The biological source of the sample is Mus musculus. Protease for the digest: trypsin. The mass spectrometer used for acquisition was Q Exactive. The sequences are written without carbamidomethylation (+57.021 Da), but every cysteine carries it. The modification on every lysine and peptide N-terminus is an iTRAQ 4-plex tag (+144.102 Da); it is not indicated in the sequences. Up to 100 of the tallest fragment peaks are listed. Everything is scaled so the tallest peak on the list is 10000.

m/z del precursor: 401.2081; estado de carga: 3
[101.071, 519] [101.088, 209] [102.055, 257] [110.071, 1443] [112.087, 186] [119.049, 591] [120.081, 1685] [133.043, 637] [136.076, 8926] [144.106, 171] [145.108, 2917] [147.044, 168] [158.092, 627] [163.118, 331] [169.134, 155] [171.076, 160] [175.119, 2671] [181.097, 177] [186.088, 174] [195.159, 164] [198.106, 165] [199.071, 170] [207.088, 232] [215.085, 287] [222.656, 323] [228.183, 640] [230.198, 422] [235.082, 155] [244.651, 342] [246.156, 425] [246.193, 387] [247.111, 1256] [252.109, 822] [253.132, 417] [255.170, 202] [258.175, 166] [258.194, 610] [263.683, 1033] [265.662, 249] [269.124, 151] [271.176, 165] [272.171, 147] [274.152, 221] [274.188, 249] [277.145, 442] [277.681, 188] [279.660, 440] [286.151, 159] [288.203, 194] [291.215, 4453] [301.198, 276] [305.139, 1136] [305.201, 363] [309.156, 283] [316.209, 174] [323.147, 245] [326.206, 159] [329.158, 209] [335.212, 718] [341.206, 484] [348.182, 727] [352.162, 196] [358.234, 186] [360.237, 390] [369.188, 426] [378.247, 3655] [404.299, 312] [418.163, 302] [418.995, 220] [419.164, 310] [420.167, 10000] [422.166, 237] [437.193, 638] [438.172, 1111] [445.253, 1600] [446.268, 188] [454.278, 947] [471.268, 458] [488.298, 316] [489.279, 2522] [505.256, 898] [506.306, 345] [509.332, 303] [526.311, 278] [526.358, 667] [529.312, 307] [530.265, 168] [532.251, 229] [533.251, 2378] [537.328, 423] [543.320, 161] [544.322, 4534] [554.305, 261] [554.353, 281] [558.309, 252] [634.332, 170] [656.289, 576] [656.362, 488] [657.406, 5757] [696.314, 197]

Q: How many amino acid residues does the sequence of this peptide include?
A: 7 residues long.

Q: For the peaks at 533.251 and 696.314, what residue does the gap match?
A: The gap comes to 163.063. The residue that fits is tyrosine (Y), residue mass 163.063.

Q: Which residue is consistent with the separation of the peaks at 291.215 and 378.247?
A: Here the gap is 87.032, a match for serine (S) with its residue mass of 87.032.

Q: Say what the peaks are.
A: 291.215 (y1 +K) | 378.247 (y2 +S) | 506.306 (y3 +Q) | 305.139 (b1 +C) | 420.167 (b2 +D) | 533.251 (b3 +I) | 696.314 (b4 +Y) | 274.188 (y1-NH3) | 360.237 (y2-H2O) | 488.298 (y3-H2O) | 489.279 (y3-NH3) | 244.651 (y3-H2O^2+) | 277.145 (a1) | 505.256 (a3) | 101.071 (immonium Q) | 133.043 (immonium C(cam)) | 136.076 (immonium Y) | 145.108 (whole tag)

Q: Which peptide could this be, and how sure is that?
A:
1) CDIYQSK	0.99

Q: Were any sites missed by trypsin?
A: None present.